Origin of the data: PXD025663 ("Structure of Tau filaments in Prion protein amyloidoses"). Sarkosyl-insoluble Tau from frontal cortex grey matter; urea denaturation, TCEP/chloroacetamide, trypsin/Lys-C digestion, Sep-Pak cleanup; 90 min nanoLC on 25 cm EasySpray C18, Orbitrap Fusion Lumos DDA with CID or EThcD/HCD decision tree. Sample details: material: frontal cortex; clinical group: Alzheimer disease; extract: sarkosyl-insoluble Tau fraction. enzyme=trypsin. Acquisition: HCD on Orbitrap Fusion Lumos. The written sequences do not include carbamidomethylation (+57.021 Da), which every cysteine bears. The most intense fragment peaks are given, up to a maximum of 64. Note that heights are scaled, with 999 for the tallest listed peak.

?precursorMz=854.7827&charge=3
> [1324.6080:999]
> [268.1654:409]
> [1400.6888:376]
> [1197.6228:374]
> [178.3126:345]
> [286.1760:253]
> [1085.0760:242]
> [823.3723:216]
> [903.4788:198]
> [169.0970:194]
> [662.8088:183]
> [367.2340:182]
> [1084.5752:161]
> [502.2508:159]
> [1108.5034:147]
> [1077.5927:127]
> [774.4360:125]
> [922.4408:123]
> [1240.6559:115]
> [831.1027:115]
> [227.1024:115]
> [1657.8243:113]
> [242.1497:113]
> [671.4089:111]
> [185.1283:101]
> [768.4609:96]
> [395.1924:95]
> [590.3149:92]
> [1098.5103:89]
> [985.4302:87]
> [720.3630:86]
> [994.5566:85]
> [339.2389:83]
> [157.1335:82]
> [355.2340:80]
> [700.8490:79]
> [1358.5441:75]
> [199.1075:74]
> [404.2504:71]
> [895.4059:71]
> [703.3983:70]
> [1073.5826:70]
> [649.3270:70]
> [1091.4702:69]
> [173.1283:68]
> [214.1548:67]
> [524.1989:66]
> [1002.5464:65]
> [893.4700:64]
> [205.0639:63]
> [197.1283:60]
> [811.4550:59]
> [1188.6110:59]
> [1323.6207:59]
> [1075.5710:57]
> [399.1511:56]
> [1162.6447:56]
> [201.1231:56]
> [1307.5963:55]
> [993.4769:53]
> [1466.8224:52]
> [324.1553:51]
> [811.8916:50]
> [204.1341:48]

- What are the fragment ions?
  y(2) +GK = 204.13; y(4) +SL = 404.25; y(6) +AD = 590.31; y(7) +L = 703.40; y(8) +A = 774.44; y(9) +E = 903.48; y(10) +V = 1002.55; y(11) +A = 1073.58; y(12) +D = 1188.61; y(14) +PD = 1400.69; y(14)++ = 700.85; y(17) +GTV = 1657.82; y(18)++ +K = 893.47; y(22)++ = 1084.58; y(24)++ +PE = 1197.62; y(25)+++ +P = 831.10; b(2) +AP = 169.10; b(4) +PE = 395.19; b(12) = 1162.64; y(5)-NH3 = 502.25; y(22)-H2O++ = 1075.57; int(ATL-H2O) = 268.17; int(ATL) = 286.18; int(PPE) = 324.16; int(PDDA) = 399.15; y(22)++ 13C = 1085.08

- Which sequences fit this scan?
  APPEPATLKGTVPDDAVEALADSLGK
Confidence: 99%
Next best: none in contention